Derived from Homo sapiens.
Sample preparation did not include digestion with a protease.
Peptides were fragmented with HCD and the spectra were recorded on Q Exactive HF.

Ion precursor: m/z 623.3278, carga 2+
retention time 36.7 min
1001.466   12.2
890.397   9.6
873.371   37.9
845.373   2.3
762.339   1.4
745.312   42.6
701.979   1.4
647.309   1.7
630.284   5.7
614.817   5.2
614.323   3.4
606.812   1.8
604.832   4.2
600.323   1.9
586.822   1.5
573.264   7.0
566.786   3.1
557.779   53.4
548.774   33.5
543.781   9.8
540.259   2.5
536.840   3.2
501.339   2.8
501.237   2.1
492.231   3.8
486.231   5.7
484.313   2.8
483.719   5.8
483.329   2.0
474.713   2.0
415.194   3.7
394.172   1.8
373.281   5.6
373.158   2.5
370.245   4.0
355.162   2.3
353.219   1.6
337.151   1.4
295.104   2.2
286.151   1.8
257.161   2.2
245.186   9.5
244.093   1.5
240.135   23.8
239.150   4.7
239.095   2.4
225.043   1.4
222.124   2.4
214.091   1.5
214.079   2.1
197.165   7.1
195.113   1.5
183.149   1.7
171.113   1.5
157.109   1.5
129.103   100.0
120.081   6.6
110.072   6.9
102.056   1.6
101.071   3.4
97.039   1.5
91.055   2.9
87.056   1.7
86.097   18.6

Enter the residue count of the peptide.
11 amino acid residues.

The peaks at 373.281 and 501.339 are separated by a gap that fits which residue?
Observed difference: 128.058. Matching residue: glutamine (Q). Residue mass: 128.059.

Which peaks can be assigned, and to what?
y2 +LL = 245.19 | y3 +K = 373.28 | y4 +Q = 501.34 | b2 +RE = 286.15 | b3 +E = 415.19 | b4 +A = 486.23 | b5 +S = 573.26 | b6 +G = 630.28 | b7 +D = 745.31 | b7^2 = 373.16 | b8 +Q = 873.37 | b9 +K = 1001.47 | b9^2 = 501.24 | b10^2 +L = 557.78 | y4-18 = 483.33 | y4-17 = 484.31 | b9-18^2 = 492.23 | b10-18^2 = 548.77 | a8 = 845.37 | precursor-18^2 = 614.32 | precursor-17^2 = 614.82 | int(DQ) = 244.09 | int(QK) = 257.16 | int(QKL) = 370.25 | imm. L/I = 86.10 | imm. Q = 101.07 | imm. E = 102.06

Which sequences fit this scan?
REEASGDQKLL
Conf.: high, 99%

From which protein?
RE1-silencing transcription factor (REST, Q13127), residues 873 to 883.

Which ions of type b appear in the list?
b2, b3, b4, b5, b6, b7, b8, b9 and b10.

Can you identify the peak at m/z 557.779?
At m/z 557.779 the ion is b10^2, which denotes the first 10 residues (REEASGDQKL), charge 2+.